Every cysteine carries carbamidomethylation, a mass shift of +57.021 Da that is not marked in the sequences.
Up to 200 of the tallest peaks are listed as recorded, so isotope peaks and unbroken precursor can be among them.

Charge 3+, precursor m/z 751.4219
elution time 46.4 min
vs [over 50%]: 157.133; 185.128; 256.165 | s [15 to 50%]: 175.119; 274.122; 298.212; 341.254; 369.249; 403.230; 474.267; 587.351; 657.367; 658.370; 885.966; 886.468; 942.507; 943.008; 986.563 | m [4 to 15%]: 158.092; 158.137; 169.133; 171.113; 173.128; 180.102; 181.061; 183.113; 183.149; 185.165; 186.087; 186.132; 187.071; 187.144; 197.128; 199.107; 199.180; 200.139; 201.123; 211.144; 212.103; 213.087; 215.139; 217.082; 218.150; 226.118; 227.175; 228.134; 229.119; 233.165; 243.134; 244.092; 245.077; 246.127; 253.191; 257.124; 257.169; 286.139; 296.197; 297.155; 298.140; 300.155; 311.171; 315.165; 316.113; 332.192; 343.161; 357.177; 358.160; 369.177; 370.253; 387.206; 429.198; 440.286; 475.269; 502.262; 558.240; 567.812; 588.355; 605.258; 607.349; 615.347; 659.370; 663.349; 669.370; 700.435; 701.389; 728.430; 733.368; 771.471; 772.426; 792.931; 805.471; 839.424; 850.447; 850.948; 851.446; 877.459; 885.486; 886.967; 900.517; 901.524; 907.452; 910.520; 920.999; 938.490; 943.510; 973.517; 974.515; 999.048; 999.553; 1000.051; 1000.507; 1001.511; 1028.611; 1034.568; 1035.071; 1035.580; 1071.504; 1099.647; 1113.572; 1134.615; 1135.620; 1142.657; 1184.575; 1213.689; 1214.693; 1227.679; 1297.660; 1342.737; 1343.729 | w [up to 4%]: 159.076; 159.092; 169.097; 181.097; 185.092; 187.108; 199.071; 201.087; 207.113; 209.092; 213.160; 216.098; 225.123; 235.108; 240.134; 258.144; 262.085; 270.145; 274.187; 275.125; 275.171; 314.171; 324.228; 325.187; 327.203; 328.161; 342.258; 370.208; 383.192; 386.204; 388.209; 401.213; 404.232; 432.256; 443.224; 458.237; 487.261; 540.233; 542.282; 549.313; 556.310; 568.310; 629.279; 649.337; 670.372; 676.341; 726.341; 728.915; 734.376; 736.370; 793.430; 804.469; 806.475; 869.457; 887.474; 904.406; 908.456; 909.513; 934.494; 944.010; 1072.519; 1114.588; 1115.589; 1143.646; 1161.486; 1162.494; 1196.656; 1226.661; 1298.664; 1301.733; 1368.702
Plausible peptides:
#1 ALAIIADELEANKEAILAANAK (confidence 0.99)
Mods: none; Elemental formula: C99H170N26O33; Intensity explained: 60%; Backbone bonds with an ion: 18 of 21; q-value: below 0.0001; Taxon: Aliivibrio salmonicida; Precursor neutral mass: 2251.244 Da; Residues the ladder does not order: A1-L2, E8-L9, A21-K22
Peak assignments:
mz,ion
218.150,y_2
332.192,y_3
403.230,y_4
474.267,y_5
587.351,y_6
700.435,y_7
771.471,y_8
900.517,y_9
1028.611,y_10
1142.657,y_11
1213.689,y_12
607.349,y_12 2+
1342.737,y_13
792.931,y_15 2+
850.447,y_16 2+
885.966,y_17 2+
942.507,y_18 2+
999.048,y_19 2+
1034.568,y_20 2+
185.128,b_2
256.165,b_3
369.249,b_4
910.520,b_9
200.139,y_2-H2O
201.123,y_2-NH3
315.165,y_3-NH3
386.204,y_4-NH3
1196.656,y_12-NH3
663.349,y_13-NH3 2+
877.459,y_17-NH3 2+
157.133,a_2
341.254,a_4
158.092,internal-AN-CO
159.076,internal-AD-CO
186.087,internal-AN
187.071,internal-AD
199.180,internal-II-CO
201.087,internal-EA
215.139,internal-EL-CO
217.082,internal-DE-CO
225.123,internal-EL-H2O
227.175,internal-II
240.134,internal-KE-H2O
243.134,internal-EL
245.077,internal-DE
257.124,internal-AAN
258.144,internal-KE
298.212,internal-LAI
300.155,internal-IAD
314.171,internal-LEA
316.113,internal-ADE
328.161,internal-AANA
358.160,internal-DEL
370.208,internal-LAAN
429.198,internal-IADE
443.224,internal-EANK
158.137,a_2 isotope
186.132,b_2 isotope
257.169,b_3 isotope
342.258,a_4 isotope
370.253,b_4 isotope
404.232,y_4 isotope
475.269,y_5 isotope
588.355,y_6 isotope
793.430,y_15 2+ isotope
850.948,y_16 2+ isotope
851.446,y_16 2+ 2nd isotope
886.468,y_17 2+ isotope
886.967,y_17 2+ 2nd isotope
887.474,y_17 2+ 3rd isotope
901.524,y_9 isotope
943.008,y_18 2+ isotope
943.510,y_18 2+ 2nd isotope
944.010,y_18 2+ 3rd isotope
999.553,y_19 2+ isotope
1000.051,y_19 2+ 2nd isotope
1035.071,y_20 2+ isotope
1035.580,y_20 2+ 2nd isotope
1214.693,y_12 isotope
1343.729,y_13 isotope

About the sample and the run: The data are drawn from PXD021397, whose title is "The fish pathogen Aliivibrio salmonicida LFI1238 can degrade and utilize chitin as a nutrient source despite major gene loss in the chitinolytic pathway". Sample source (organism): Aliivibrio salmonicida LFI1238. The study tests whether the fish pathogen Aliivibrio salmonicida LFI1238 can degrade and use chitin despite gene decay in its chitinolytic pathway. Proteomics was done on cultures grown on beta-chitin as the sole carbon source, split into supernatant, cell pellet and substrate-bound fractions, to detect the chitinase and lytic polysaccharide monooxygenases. Conditions of this sample: strain: LFI1238; medium: minimal medium with 1% beta-chitin as sole carbon source; time: mid-exponential phase. The digest was prepared with trypsin. These are HCD spectra acquired on Q Exactive.